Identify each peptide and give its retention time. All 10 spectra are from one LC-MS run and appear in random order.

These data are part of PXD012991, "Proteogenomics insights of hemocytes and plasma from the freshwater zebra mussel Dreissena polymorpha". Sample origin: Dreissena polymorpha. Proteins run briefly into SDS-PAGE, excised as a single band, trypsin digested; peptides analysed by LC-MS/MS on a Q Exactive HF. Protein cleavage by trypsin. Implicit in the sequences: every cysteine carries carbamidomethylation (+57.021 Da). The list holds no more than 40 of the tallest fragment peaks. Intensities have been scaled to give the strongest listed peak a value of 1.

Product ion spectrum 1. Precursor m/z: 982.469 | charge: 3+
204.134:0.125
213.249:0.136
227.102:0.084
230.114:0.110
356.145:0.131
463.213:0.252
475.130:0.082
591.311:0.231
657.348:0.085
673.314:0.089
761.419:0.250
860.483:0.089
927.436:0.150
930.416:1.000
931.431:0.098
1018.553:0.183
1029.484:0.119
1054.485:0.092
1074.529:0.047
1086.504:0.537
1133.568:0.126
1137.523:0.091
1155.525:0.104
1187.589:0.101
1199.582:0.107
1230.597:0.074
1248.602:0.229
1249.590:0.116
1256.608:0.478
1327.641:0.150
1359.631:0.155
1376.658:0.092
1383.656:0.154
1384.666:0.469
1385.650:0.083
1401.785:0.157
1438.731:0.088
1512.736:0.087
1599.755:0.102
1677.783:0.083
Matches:
1. AETQKDSFFTIDWQDDGTVGIKGSDGK, 0.99
Ions assigned:
204.134:0.125 <y2>
213.249:0.136 <?>
227.102:0.084 <?>
230.114:0.110 <?>
356.145:0.131 <?>
463.213:0.252 <y5>
475.130:0.082 <?>
591.311:0.231 <y6>
657.348:0.085 <?>
673.314:0.089 <b6>
761.419:0.250 <y8>
860.483:0.089 <y9>
927.436:0.150 <?>
930.416:1.000 <?>
931.431:0.098 <?>
1018.553:0.183 <y11>
1029.484:0.119 <?>
1054.485:0.092 <b9>
1074.529:0.047 <?>
1086.504:0.537 <?>
1133.568:0.126 <y12>
1137.523:0.091 <b10-18>
1155.525:0.104 <b10>
1187.589:0.101 <?>
1199.582:0.107 <?>
1230.597:0.074 <y13-18>
1248.602:0.229 <y13>
1249.590:0.116 <y23-18^2>
1256.608:0.478 <?>
1327.641:0.150 <?>
1359.631:0.155 <y14-17>
1376.658:0.092 <y14>
1383.656:0.154 <b12>
1384.666:0.469 <?>
1385.650:0.083 <?>
1401.785:0.157 <?>
1438.731:0.088 <?>
1512.736:0.087 <?>
1599.755:0.102 <?>
1677.783:0.083 <y16>
tR = 68.8 min

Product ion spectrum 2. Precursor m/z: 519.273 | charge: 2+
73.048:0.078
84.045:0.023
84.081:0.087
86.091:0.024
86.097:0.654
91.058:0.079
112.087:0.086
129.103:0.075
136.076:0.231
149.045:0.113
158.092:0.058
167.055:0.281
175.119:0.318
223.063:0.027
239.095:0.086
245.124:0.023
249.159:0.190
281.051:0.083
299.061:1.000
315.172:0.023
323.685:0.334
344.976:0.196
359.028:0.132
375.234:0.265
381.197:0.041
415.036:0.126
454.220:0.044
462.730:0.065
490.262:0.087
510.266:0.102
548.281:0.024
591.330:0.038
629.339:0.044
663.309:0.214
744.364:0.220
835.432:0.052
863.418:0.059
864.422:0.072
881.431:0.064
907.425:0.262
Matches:
1. IYDRDLSR, 0.99
Ions assigned:
73.048:0.078 <?>
84.045:0.023 <?>
84.081:0.087 <?>
86.091:0.024 <?>
86.097:0.654 <L/I immonium>
91.058:0.079 <?>
112.087:0.086 <R-17 immonium>
129.103:0.075 <?>
136.076:0.231 <Y immonium>
149.045:0.113 <?>
158.092:0.058 <y1-17>
167.055:0.281 <?>
175.119:0.318 <y1>
223.063:0.027 <?>
239.095:0.086 <?>
245.124:0.023 <y2-17>
249.159:0.190 <a2>
281.051:0.083 <?>
299.061:1.000 <?>
315.172:0.023 <y5-17^2>
323.685:0.334 <y5^2>
344.976:0.196 <?>
359.028:0.132 <?>
375.234:0.265 <y3>
381.197:0.041 <y6^2>
415.036:0.126 <?>
454.220:0.044 <y7-17^2>
462.730:0.065 <y7^2>
490.262:0.087 <y4>
510.266:0.102 <precursor-18^2>
548.281:0.024 <b4>
591.330:0.038 <?>
629.339:0.044 <y5-17>
663.309:0.214 <b5>
744.364:0.220 <y6-17>
835.432:0.052 <a7>
863.418:0.059 <b7>
864.422:0.072 <?>
881.431:0.064 <?>
907.425:0.262 <y7-17>
tR = 22.0 min

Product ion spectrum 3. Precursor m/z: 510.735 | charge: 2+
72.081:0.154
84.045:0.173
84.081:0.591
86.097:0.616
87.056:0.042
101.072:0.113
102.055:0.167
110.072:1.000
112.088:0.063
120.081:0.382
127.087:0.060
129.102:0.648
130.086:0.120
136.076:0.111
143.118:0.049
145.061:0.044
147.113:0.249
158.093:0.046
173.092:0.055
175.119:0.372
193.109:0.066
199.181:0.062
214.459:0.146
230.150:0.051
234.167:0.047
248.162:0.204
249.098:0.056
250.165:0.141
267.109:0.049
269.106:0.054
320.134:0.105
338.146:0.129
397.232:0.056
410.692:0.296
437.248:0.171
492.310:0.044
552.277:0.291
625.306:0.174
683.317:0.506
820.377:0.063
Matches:
1. AEHMDVYR, 0.99
Ions assigned:
72.081:0.154 <V immonium>
84.045:0.173 <E-18 immonium>
84.081:0.591 <?>
86.097:0.616 <?>
87.056:0.042 <?>
101.072:0.113 <?>
102.055:0.167 <E immonium>
110.072:1.000 <H immonium>
112.088:0.063 <R-17 immonium>
120.081:0.382 <?>
127.087:0.060 <?>
129.102:0.648 <?>
130.086:0.120 <?>
136.076:0.111 <Y immonium>
143.118:0.049 <?>
145.061:0.044 <?>
147.113:0.249 <?>
158.093:0.046 <y1-17>
173.092:0.055 <a2>
175.119:0.372 <y1>
193.109:0.066 <?>
199.181:0.062 <?>
214.459:0.146 <?>
230.150:0.051 <?>
234.167:0.047 <?>
248.162:0.204 <?>
249.098:0.056 <internal EH-18>
250.165:0.141 <?>
267.109:0.049 <internal EH>
269.106:0.054 <internal HM>
320.134:0.105 <b3-18>
338.146:0.129 <b3>
397.232:0.056 <?>
410.692:0.296 <y6^2>
437.248:0.171 <y3>
492.310:0.044 <?>
552.277:0.291 <y4>
625.306:0.174 <?>
683.317:0.506 <y5>
820.377:0.063 <y6>
tR = 21.6 min

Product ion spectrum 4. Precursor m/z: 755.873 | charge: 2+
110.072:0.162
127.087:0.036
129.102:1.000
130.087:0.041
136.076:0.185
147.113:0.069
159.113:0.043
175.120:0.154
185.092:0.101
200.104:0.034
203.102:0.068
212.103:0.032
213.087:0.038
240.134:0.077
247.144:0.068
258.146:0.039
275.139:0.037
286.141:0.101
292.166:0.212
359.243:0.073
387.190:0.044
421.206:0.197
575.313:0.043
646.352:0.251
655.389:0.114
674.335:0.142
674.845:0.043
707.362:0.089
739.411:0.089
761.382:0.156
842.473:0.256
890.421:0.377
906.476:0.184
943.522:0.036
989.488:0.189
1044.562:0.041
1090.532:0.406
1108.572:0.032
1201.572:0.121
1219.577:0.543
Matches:
1. YKETVEDASEALR, 0.99
Ions assigned:
110.072:0.162 <?>
127.087:0.036 <?>
129.102:1.000 <?>
130.087:0.041 <?>
136.076:0.185 <Y immonium>
147.113:0.069 <?>
159.113:0.043 <?>
175.120:0.154 <y1>
185.092:0.101 <?>
200.104:0.034 <?>
203.102:0.068 <?>
212.103:0.032 <?>
213.087:0.038 <?>
240.134:0.077 <internal KE-18>
247.144:0.068 <?>
258.146:0.039 <internal KE>
275.139:0.037 <b2-17>
286.141:0.101 <?>
292.166:0.212 <b2>
359.243:0.073 <y3>
387.190:0.044 <?>
421.206:0.197 <b3>
575.313:0.043 <y5>
646.352:0.251 <y6>
655.389:0.114 <?>
674.335:0.142 <y12^2>
674.845:0.043 <?>
707.362:0.089 <?>
739.411:0.089 <?>
761.382:0.156 <y7>
842.473:0.256 <?>
890.421:0.377 <y8>
906.476:0.184 <?>
943.522:0.036 <?>
989.488:0.189 <y9>
1044.562:0.041 <?>
1090.532:0.406 <y10>
1108.572:0.032 <?>
1201.572:0.121 <y11-18>
1219.577:0.543 <y11>
tR = 37.1 min

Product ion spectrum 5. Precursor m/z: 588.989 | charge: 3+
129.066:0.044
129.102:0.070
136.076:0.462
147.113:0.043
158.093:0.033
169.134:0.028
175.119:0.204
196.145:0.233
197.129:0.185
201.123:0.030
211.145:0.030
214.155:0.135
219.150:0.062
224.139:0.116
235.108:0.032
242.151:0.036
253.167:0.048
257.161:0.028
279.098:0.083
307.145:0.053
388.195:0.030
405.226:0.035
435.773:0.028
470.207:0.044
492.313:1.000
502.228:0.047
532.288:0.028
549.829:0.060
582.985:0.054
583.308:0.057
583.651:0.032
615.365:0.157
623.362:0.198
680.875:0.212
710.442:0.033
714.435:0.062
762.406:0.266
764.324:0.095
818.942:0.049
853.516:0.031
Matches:
1. QLYDFDIRVPLMVR, 0.99
Ions assigned:
129.066:0.044 <?>
129.102:0.070 <?>
136.076:0.462 <Y immonium>
147.113:0.043 <?>
158.093:0.033 <y1-17>
169.134:0.028 <internal VP-28>
175.119:0.204 <y1>
196.145:0.233 <?>
197.129:0.185 <internal VP>
201.123:0.030 <?>
211.145:0.030 <internal PL>
214.155:0.135 <a2>
219.150:0.062 <?>
224.139:0.116 <b2-18>
235.108:0.032 <?>
242.151:0.036 <b2>
253.167:0.048 <?>
257.161:0.028 <y2-17>
279.098:0.083 <internal YD>
307.145:0.053 <?>
388.195:0.030 <?>
405.226:0.035 <y3>
435.773:0.028 <y7^2>
470.207:0.044 <?>
492.313:1.000 <y8^2>
502.228:0.047 <b4-18>
532.288:0.028 <internal FDIR>
549.829:0.060 <y9^2>
582.985:0.054 <precursor-18^3>
583.308:0.057 <precursor-17^3>
583.651:0.032 <?>
615.365:0.157 <y5>
623.362:0.198 <y10^2>
680.875:0.212 <b11^2>
710.442:0.033 <?>
714.435:0.062 <y6>
762.406:0.266 <y12^2>
764.324:0.095 <b6-18>
818.942:0.049 <y13^2>
853.516:0.031 <y7-17>
tR = 78.7 min

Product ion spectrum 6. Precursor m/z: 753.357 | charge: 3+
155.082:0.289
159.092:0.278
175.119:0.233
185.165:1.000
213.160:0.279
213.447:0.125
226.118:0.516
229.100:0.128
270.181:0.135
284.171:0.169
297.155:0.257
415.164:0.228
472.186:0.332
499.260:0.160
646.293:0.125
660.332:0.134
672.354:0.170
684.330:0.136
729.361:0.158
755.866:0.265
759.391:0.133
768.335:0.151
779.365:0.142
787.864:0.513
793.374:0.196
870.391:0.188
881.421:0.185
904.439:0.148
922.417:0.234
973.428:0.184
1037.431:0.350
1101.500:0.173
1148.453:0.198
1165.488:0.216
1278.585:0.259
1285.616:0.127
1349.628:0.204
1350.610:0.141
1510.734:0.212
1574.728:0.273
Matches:
1. LVGPMADPQALQDEFM(ox)SQHK, 0.99
Ions assigned:
155.082:0.289 <internal GP>
159.092:0.278 <?>
175.119:0.233 <?>
185.165:1.000 <a2>
213.160:0.279 <b2>
213.447:0.125 <?>
226.118:0.516 <internal PQ>
229.100:0.128 <internal PM>
270.181:0.135 <b3>
284.171:0.169 <y2>
297.155:0.257 <internal PQA>
415.164:0.228 <internal PMAD>
472.186:0.332 <?>
499.260:0.160 <y4>
646.293:0.125 <y5>
660.332:0.134 <?>
672.354:0.170 <?>
684.330:0.136 <b7>
729.361:0.158 <?>
755.866:0.265 <y13-64^2>
759.391:0.133 <?>
768.335:0.151 <?>
779.365:0.142 <y13-17^2>
787.864:0.513 <y13^2>
793.374:0.196 <y6>
870.391:0.188 <?>
881.421:0.185 <?>
904.439:0.148 <?>
922.417:0.234 <y7>
973.428:0.184 <?>
1037.431:0.350 <y8>
1101.500:0.173 <y9-64>
1148.453:0.198 <y9-17>
1165.488:0.216 <y9>
1278.585:0.259 <y10>
1285.616:0.127 <y11-64>
1349.628:0.204 <y11>
1350.610:0.141 <?>
1510.734:0.212 <y13-64>
1574.728:0.273 <y13>
tR = 66.2 min

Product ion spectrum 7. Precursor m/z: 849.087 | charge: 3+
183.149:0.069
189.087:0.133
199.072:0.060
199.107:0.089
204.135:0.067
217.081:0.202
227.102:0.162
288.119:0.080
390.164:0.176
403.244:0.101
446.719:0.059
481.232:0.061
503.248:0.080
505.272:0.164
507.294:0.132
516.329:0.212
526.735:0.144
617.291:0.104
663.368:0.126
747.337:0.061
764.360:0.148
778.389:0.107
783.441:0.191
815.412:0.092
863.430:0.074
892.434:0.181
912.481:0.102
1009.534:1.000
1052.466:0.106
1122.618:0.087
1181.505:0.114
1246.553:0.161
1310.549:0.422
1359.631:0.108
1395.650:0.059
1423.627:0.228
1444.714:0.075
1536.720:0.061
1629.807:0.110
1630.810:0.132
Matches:
1. RVFIM(ox)DNCEELIPEYLNFVK, 0.99
Ions assigned:
183.149:0.069 <?>
189.087:0.133 <?>
199.072:0.060 <?>
199.107:0.089 <internal PE-28>
204.135:0.067 <?>
217.081:0.202 <?>
227.102:0.162 <internal PE>
288.119:0.080 <?>
390.164:0.176 <internal PEY>
403.244:0.101 <b3>
446.719:0.059 <b7^2>
481.232:0.061 <?>
503.248:0.080 <internal IPEY>
505.272:0.164 <y8^2>
507.294:0.132 <y4>
516.329:0.212 <b4>
526.735:0.144 <b8^2>
617.291:0.104 <internal PEYLN>
663.368:0.126 <b5>
747.337:0.061 <?>
764.360:0.148 <internal PEYLNF>
778.389:0.107 <b6>
783.441:0.191 <y6>
815.412:0.092 <?>
863.430:0.074 <?>
892.434:0.181 <b7>
912.481:0.102 <y7>
1009.534:1.000 <y8>
1052.466:0.106 <b8>
1122.618:0.087 <y9>
1181.505:0.114 <b9>
1246.553:0.161 <b10-64>
1310.549:0.422 <b10>
1359.631:0.108 <b11-64>
1395.650:0.059 <?>
1423.627:0.228 <b11>
1444.714:0.075 <?>
1536.720:0.061 <b12>
1629.807:0.110 <?>
1630.810:0.132 <?>
tR = 79.1 min

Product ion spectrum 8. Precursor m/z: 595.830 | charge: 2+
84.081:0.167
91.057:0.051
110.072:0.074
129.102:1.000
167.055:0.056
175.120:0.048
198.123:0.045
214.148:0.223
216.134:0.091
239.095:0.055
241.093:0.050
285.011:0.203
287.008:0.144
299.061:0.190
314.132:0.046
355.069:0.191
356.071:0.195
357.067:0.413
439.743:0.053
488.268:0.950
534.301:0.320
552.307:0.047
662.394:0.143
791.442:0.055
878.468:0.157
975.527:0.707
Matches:
1. SKPSEKPVYR, 0.99
Ions assigned:
84.081:0.167 <K-17 immonium>
91.057:0.051 <?>
110.072:0.074 <?>
129.102:1.000 <?>
167.055:0.056 <?>
175.120:0.048 <y1>
198.123:0.045 <b2-18>
214.148:0.223 <?>
216.134:0.091 <b2>
239.095:0.055 <?>
241.093:0.050 <?>
285.011:0.203 <?>
287.008:0.144 <?>
299.061:0.190 <?>
314.132:0.046 <internal PSE>
355.069:0.191 <?>
356.071:0.195 <?>
357.067:0.413 <?>
439.743:0.053 <y7^2>
488.268:0.950 <y8^2>
534.301:0.320 <y4>
552.307:0.047 <y9^2>
662.394:0.143 <y5>
791.442:0.055 <y6>
878.468:0.157 <y7>
975.527:0.707 <y8>
tR = 10.4 min

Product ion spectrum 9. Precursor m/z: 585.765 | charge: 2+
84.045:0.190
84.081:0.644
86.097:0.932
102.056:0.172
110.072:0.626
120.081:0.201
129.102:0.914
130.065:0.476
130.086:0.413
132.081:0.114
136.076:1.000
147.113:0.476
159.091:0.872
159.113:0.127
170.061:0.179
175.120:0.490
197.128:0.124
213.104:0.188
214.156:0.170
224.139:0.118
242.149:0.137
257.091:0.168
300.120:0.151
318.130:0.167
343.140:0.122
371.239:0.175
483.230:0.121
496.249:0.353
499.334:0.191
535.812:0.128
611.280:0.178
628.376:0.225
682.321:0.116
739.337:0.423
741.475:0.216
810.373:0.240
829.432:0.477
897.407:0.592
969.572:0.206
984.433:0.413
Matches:
1. WSSAGADYTGR, 0.99
Ions assigned:
84.045:0.190 <?>
84.081:0.644 <?>
86.097:0.932 <?>
102.056:0.172 <?>
110.072:0.626 <?>
120.081:0.201 <?>
129.102:0.914 <?>
130.065:0.476 <?>
130.086:0.413 <?>
132.081:0.114 <?>
136.076:1.000 <Y immonium>
147.113:0.476 <?>
159.091:0.872 <W immonium>
159.113:0.127 <?>
170.061:0.179 <?>
175.120:0.490 <y1>
197.128:0.124 <?>
213.104:0.188 <?>
214.156:0.170 <?>
224.139:0.118 <?>
242.149:0.137 <?>
257.091:0.168 <?>
300.120:0.151 <?>
318.130:0.167 <?>
343.140:0.122 <b3-18>
371.239:0.175 <?>
483.230:0.121 <?>
496.249:0.353 <y4>
499.334:0.191 <?>
535.812:0.128 <?>
611.280:0.178 <y5>
628.376:0.225 <?>
682.321:0.116 <y6>
739.337:0.423 <y7>
741.475:0.216 <?>
810.373:0.240 <y8>
829.432:0.477 <?>
897.407:0.592 <y9>
969.572:0.206 <?>
984.433:0.413 <y10>
tR = 33.4 min

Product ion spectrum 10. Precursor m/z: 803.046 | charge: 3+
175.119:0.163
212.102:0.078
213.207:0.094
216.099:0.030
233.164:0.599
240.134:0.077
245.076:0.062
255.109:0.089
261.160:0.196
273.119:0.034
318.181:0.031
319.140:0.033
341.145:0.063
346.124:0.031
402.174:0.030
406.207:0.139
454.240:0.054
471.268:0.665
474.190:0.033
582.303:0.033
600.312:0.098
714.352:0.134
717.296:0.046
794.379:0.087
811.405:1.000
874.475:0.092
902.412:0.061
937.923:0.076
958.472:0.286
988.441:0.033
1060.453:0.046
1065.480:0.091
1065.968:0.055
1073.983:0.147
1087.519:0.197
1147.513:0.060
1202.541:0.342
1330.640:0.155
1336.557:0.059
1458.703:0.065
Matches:
1. IFGNTATDEQKDEFPNEPAQR, 0.99
Ions assigned:
175.119:0.163 <y1>
212.102:0.078 <internal PN>
213.207:0.094 <?>
216.099:0.030 <internal NT>
233.164:0.599 <a2>
240.134:0.077 <?>
245.076:0.062 <internal DE>
255.109:0.089 <internal GNT-18>
261.160:0.196 <b2>
273.119:0.034 <internal GNT>
318.181:0.031 <b3>
319.140:0.033 <internal FGN>
341.145:0.063 <internal PNE>
346.124:0.031 <internal TDE>
402.174:0.030 <?>
406.207:0.139 <y7^2>
454.240:0.054 <y4-17>
471.268:0.665 <y4>
474.190:0.033 <?>
582.303:0.033 <y5-18>
600.312:0.098 <y5>
714.352:0.134 <y6>
717.296:0.046 <?>
794.379:0.087 <y13^2>
811.405:1.000 <y7>
874.475:0.092 <?>
902.412:0.061 <y15^2>
937.923:0.076 <y16^2>
958.472:0.286 <y8>
988.441:0.033 <?>
1060.453:0.046 <b10-17>
1065.480:0.091 <y19-17^2>
1065.968:0.055 <?>
1073.983:0.147 <y19^2>
1087.519:0.197 <y9>
1147.513:0.060 <y20^2>
1202.541:0.342 <y10>
1330.640:0.155 <y11>
1336.557:0.059 <?>
1458.703:0.065 <y12>
tR = 45.0 min